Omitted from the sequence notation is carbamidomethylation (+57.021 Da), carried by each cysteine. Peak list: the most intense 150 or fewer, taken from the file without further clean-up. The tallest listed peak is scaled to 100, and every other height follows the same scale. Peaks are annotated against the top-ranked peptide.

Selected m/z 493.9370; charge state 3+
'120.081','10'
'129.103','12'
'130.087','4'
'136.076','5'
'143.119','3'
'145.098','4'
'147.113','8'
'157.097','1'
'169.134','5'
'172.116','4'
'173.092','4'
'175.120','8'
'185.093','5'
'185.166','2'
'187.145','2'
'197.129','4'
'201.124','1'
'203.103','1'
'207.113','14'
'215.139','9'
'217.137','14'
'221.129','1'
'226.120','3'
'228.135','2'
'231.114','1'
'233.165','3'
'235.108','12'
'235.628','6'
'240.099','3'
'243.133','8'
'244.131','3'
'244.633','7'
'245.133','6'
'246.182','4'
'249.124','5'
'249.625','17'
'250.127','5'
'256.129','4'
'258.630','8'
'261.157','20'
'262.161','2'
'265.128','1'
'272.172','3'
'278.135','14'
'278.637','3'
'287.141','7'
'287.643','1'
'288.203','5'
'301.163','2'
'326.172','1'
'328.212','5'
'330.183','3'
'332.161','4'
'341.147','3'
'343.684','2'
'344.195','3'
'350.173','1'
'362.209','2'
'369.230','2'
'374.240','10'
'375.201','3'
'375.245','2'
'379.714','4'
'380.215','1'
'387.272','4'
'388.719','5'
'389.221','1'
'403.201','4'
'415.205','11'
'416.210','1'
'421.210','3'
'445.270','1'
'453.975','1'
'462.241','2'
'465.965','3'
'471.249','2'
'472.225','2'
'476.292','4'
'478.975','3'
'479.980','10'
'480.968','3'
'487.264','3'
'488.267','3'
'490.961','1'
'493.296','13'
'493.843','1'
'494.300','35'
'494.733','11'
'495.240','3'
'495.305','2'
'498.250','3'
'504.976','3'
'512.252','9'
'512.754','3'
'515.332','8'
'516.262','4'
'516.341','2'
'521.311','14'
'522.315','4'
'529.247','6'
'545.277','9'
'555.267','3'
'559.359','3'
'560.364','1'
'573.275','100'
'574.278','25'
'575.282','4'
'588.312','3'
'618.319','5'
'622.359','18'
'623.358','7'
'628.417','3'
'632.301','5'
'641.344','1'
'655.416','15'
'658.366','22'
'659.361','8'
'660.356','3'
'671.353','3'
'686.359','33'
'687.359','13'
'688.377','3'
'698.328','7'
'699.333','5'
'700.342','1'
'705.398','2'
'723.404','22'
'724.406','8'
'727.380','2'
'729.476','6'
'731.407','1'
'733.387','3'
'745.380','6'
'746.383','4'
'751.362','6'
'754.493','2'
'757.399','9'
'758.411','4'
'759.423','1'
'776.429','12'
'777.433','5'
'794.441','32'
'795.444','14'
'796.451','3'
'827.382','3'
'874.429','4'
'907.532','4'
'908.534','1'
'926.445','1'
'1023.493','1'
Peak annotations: 147.113 = y1; 261.157 = y2; 374.240 = y3; 521.311 = y4; 622.359 = y5; 723.404 = y6; 362.209 = y6(2+); 794.441 = y7; 907.532 = y8; 301.163 = b3; 415.205 = b4; 258.630 = b5(2+); 573.275 = b6; 287.141 = b6(2+); 686.359 = b7; 343.684 = b7(2+); 757.399 = b8; 129.103 = y1-H2O; 130.087 = y1-NH3; 244.131 = y2-NH3; 705.398 = y6-H2O; 776.429 = y7-H2O; 388.719 = y7-H2O(2+); 498.250 = b5-H2O; 249.625 = b5-H2O(2+); 555.267 = b6-H2O; 278.135 = b6-H2O(2+); 421.210 = b9-NH3(2+); 471.249 = b10-H2O(2+); 545.277 = b11-NH3(2+); 658.366 = a7; 145.098 = int. AT-CO; 173.092 = int. AT; 185.093 = int. TT-H2O; 203.103 = int. TT; 221.129 = int. TF-CO; 228.135 = int. IN; 231.114 = int. TF-H2O; 249.124 = int. TF; 332.161 = int. TTF-H2O; 350.173 = int. TTF; 375.201 = int. FIN; 120.081 = immonium F; 250.127 = b5-H2O(2+) M+1; 262.161 = y2 M+1; 278.637 = b6-H2O(2+) M+1; 287.643 = b6(2+) M+1; 375.245 = y3 M+1; 389.221 = y7-H2O(2+) M+1; 416.210 = b4 M+1; 522.315 = y4 M+1; 574.278 = b6 M+1; 575.282 = b6 M+2; 623.358 = y5 M+1; 687.359 = b7 M+1; 724.406 = y6 M+1; 777.433 = y7-H2O M+1; 795.444 = y7 M+1; 796.451 = y7 M+2; 908.534 = y8 M+1
Matches:
1. RSGNTGIATTFINK	confident, 99%
Theoretical neutral mass: 1478.7841 Da
Cleavages seen: 11 of 13
Protein: Probable ATP-dependent RNA helicase DDX41 (DDX41, Q9UJV9)
Protein's organism: Homo sapiens
Measured neutral mass: 1478.789 Da
Order taken from the database: R1-G3

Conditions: Sampled organism(s): Homo sapiens. Fragmentation technique: HCD.